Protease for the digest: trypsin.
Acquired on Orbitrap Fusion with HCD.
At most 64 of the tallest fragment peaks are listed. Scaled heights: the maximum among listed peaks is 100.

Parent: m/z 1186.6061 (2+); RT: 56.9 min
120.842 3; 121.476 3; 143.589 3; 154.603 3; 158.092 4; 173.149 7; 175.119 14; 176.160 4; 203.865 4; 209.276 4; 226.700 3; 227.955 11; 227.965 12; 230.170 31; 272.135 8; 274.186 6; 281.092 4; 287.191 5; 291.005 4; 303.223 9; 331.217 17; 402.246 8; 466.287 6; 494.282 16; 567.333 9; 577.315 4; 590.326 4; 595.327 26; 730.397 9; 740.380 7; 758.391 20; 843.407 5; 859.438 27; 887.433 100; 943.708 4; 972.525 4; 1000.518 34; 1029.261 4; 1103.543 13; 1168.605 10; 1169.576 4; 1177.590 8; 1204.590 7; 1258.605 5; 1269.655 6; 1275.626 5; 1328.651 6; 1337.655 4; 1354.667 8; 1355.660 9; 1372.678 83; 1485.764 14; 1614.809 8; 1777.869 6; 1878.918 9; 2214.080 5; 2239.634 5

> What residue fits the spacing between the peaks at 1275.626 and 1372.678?
Measured gap 97.052 versus residue mass 97.053: a match to proline (P).

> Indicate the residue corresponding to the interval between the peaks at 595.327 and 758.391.
Measured gap 163.064 versus residue mass 163.063: a match to tyrosine (Y).

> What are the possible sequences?
[+229.1629]-TYTYEIPATGPGSNTSTINR
Confidence: 99%

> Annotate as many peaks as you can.
y1-NH3 at 158.092 | y1 at 175.119 | cleaved tag at 230.170 | y2-NH3 at 272.135 | a1 at 303.223 | b1 at 331.217 | y3 at 402.246 | a2 at 466.287 | b2 at 494.282 | a3 at 567.333 | b3-H2O at 577.315 | y5 at 590.326 | b3 at 595.327 | a4 at 730.397 | b4-H2O at 740.380 | b4 at 758.391 | a5 at 859.438 | b5 at 887.433 | a6 at 972.525 | b6 at 1000.518 | y11 at 1103.543 | b8 at 1168.605 | prec-H2O++ at 1177.590 | y12 at 1204.590 | y13-NH3 at 1258.605 | b9 at 1269.655 | y13 at 1275.626 | y14-H2O at 1354.667 | y14-NH3 at 1355.660 | y14 at 1372.678 | y15 at 1485.764 | y16 at 1614.809 | y17 at 1777.869 | y18 at 1878.918

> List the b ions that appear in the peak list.
b1, b2, b3, b4, b5, b6, b8 and b9.

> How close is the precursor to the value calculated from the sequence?
m/z (calc) = 1186.6002; error = +5.0 ppm.

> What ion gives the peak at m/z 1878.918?
That peak, m/z 1878.918, is y18: the last 18 residues (TYEIPATGPGSNTSTINR), charge 1+.

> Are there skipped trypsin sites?
Count: 0.